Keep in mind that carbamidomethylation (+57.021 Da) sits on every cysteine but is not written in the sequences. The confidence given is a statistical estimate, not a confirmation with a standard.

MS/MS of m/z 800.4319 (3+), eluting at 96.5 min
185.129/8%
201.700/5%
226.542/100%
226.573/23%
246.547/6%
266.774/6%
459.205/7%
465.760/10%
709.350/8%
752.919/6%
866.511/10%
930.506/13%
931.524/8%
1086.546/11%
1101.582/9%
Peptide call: LALAGSM(ox)AGGIAGLVGNPGEILM(ox)VR
Probability correct: 60%
Also possible: none of these, probability 40%
Measured neutral mass: 2398.274 Da
Fragment matches: 185.13 b2 | 465.76 y8²⁺ | 866.51 y8-CH4SO | 930.51 y8 | 1086.55 b13 | 1101.58 y10

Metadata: organism=Fomitopsis pinicola. Protease used: trypsin. The data come from Orbitrap Exploris 480.